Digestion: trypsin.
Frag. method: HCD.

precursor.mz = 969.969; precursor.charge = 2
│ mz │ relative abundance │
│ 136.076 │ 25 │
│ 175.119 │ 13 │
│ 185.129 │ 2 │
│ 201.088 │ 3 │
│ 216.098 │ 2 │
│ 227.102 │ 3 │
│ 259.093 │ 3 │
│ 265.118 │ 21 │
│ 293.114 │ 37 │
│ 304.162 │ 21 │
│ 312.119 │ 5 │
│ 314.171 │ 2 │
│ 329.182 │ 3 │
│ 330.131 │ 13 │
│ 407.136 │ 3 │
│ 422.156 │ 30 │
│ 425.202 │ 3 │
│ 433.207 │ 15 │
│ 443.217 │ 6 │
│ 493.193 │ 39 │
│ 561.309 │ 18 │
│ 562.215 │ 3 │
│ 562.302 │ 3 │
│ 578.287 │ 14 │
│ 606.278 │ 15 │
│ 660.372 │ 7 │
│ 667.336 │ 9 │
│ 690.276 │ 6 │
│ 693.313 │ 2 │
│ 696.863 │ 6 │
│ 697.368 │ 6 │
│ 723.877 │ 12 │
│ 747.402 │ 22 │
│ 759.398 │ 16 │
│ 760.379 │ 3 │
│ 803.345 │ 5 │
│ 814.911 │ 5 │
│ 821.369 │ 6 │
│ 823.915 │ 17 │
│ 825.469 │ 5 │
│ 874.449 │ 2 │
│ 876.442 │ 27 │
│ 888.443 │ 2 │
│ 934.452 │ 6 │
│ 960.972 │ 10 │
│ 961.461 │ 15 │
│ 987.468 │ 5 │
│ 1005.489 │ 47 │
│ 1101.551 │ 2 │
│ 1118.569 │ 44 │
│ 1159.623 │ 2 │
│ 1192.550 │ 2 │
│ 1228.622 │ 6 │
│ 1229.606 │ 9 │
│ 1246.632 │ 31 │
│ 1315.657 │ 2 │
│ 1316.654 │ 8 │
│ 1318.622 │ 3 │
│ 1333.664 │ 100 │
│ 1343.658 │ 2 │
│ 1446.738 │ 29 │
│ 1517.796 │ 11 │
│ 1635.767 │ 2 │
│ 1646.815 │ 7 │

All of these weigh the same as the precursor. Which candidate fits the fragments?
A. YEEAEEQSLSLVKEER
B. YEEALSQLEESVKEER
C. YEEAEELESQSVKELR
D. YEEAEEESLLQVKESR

Candidate B: YEEALSQLEESVKEER.

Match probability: 0.99
Annotated peaks: [(136.08, "imm Y"), (175.12, "y1"), (185.13, "int AL"), (201.09, "int EA"), (216.10, "int SQ"), (259.09, "int EE"), (265.12, "a2"), (293.11, "b2"), (304.16, "y2"), (312.12, "int EEA-H2O"), (314.17, "int EAL"), (329.18, "int LSQ"), (330.13, "int EEA"), (422.16, "b3"), (433.21, "y3"), (443.22, "int EEAL"), (493.19, "b4"), (561.31, "y4"), (578.29, "a5"), (606.28, "b5"), (660.37, "y5"), (667.34, "y11++"), (693.31, "b6"), (723.88, "y12++"), (747.40, "y6"), (759.40, "y13++"), (814.91, "y14-H2O++"), (821.37, "b7"), (823.92, "y14++"), (876.44, "y7"), (888.44, "y15++"), (934.45, "b8"), (960.97, "parent-H2O++"), (961.46, "parent-NH3++"), (987.47, "y8-H2O"), (1005.49, "y8"), (1101.55, "y9-NH3"), (1118.57, "y9"), (1192.55, "b10"), (1228.62, "y10-H2O"), (1229.61, "y10-NH3"), (1246.63, "y10"), (1315.66, "y11-H2O"), (1316.65, "y11-NH3"), (1333.66, "y11"), (1446.74, "y12"), (1517.80, "y13"), (1635.77, "b14"), (1646.82, "y14")]